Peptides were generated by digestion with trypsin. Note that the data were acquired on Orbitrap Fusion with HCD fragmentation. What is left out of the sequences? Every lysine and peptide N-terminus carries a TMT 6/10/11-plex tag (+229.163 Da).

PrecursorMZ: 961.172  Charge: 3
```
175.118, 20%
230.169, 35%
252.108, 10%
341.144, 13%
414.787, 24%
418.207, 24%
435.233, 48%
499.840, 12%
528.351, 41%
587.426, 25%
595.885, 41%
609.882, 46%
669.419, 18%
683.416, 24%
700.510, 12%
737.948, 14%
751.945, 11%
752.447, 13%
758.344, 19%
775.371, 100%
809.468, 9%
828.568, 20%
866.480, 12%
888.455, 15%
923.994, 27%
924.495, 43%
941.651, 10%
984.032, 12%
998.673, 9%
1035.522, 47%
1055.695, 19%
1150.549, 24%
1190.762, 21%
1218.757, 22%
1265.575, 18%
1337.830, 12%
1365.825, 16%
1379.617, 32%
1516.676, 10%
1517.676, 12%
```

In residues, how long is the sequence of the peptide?
The peptide is 20 residues long.

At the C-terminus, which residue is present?
The residue is arginine (R).

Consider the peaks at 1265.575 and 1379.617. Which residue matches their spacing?
They sit 114.042 apart, and that matches asparagine (N) (residue mass 114.043).

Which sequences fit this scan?
1. KLQLGGYFHNDDFIPNEPYR, 99%

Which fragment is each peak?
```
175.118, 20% [y1+]
230.169, 35% [intact tag]
252.108, 10% [internal HN]
341.144, 13% [internal PNE]
414.787, 24% [b3++]
418.207, 24% [y3-NH3+]
435.233, 48% [y3+]
499.840, 12% [b5++]
528.351, 41% [b6++]
587.426, 25% [b1+]
595.885, 41% [?]
609.882, 46% [b7++]
669.419, 18% [?]
683.416, 24% [b8++]
700.510, 12% [b2+]
737.948, 14% [?]
751.945, 11% [b9++]
752.447, 13% [b9++ M+1]
758.344, 19% [y6-NH3+]
775.371, 100% [y6+]
809.468, 9% [?]
828.568, 20% [b3+]
866.480, 12% [b11++]
888.455, 15% [y7+]
923.994, 27% [b12++]
924.495, 43% [b12++ M+1]
941.651, 10% [b4+]
984.032, 12% [?]
998.673, 9% [b5+]
1035.522, 47% [y8+]
1055.695, 19% [b6+]
1150.549, 24% [y9+]
1190.762, 21% [a7+]
1218.757, 22% [b7+]
1265.575, 18% [y10+]
1337.830, 12% [a8+]
1365.825, 16% [b8+]
1379.617, 32% [y11+]
1516.676, 10% [y12+]
1517.676, 12% [y12+ M+1]
```

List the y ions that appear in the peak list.
y1, y3, y6, y7, y8, y9, y10, y11 and y12.

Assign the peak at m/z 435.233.
At m/z 435.233 the ion is y3+, which denotes the last 3 residues (PYR), charge 1+.

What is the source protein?
(S)-3-amino-2-methylpropionate transaminase (Gabat, Q8MYV0), residues 345 to 364; the same sequence is also encoded elsewhere (other genes: 1).

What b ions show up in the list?
b1, b2, b3, b4, b5, b6, b7, b8, b9, b11 and b12.